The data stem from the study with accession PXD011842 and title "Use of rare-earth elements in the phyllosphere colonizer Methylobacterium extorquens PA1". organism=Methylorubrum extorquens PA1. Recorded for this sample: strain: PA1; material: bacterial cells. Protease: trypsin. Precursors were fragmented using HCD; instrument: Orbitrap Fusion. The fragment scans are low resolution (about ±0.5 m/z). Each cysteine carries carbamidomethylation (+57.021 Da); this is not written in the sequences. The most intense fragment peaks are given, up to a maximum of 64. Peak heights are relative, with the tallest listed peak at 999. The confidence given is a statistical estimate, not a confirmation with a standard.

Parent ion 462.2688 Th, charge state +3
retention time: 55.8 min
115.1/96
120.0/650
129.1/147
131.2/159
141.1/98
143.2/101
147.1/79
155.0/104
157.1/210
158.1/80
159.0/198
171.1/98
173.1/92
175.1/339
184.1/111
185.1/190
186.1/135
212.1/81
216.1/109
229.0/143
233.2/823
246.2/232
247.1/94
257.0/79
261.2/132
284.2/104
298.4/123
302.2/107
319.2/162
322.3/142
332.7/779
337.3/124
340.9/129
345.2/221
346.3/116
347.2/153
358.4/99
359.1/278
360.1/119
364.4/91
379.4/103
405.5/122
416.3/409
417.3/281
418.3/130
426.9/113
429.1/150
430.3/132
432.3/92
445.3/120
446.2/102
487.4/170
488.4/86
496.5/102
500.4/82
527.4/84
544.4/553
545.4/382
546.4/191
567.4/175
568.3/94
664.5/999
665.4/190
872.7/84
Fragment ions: 157.1 is a(2) or y(1)-H2O; 175.1 is y(1); 185.1 is b(2); 246.2 is y(2); 257.0 is b(6)++; 284.2 is b(3); 359.1 is y(3); 487.4 is y(5); 544.4 is y(6); 872.7 is y(10)
Sequence: ALVTGATGGLGGAIAR
Certainty: confident
Other candidates: none in contention
PTMs: none
Calculated mass: 1383.7834 Da
Cleavages seen: 8 of 15
Observed mass: 1383.785 Da
Residues whose order the peaks leave open: A1-L2, T4-A6, T7-L10, G12-A13